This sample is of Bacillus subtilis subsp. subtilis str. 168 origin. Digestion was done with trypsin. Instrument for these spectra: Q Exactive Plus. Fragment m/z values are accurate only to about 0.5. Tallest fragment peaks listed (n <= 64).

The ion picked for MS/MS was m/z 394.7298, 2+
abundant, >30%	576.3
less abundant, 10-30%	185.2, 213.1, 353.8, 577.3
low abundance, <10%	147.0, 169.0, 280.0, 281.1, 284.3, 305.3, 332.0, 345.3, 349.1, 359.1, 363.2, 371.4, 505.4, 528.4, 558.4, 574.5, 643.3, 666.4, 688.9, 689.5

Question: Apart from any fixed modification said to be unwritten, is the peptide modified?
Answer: No reportable modification.

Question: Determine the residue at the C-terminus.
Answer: The residue is lysine (K).

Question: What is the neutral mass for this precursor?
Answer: The neutral mass is 787.445 Da, from (m/z − 1.00728) × 2.

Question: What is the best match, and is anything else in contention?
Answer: VLAEAGTK [very strong]

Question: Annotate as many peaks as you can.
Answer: [(505.4, "y5"), (576.3, "y6"), (689.5, "y7"), (213.1, "b2"), (185.2, "a2"), (577.3, "y6 13C")]

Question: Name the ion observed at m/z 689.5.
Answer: m/z 689.5 represents y7, namely the last 7 residues (LAEAGTK), charge 1+.

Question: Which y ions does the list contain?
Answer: y5, y6 and y7.

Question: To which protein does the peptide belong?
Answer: Pyruvate carboxylase (pyc, Q9KWU4), residues 1091 to 1098.